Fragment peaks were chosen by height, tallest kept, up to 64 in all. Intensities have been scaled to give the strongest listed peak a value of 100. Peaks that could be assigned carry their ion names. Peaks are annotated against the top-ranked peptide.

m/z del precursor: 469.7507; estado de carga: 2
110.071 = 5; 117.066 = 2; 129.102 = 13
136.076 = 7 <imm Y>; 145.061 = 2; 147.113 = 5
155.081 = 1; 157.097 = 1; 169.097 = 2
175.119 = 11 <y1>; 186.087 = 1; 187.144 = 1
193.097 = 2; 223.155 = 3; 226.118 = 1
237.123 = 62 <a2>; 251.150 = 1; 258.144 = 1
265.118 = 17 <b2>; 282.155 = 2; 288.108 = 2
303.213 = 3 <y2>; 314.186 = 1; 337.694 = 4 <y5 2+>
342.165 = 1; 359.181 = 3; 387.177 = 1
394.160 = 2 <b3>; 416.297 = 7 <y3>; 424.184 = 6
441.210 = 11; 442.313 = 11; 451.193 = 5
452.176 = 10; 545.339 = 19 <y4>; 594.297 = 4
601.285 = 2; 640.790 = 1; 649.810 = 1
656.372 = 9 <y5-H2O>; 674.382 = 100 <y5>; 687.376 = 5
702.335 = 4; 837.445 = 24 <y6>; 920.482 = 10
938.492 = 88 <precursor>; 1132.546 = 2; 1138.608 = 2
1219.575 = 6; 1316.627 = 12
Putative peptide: TYEELKR, 99%
Calculated monoisotopic mass: 937.4869 Da
Precursor error: -0.1 ppm
Backbone bonds with an ion: 6 of 6
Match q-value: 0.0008
Organism: Mus musculus
Observed mass: 937.487 Da

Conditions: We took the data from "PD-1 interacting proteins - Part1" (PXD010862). Derived from Mus musculus. Conditions of this sample: material: CD4+ effector T cells; extract: Strep-Tactin affinity purification of PD-1 complexes. The sample was digested using trypsin. Mass spectrometer used: Orbitrap Fusion Lumos. Charge deconvolution was applied to those fragments whose charge was readable.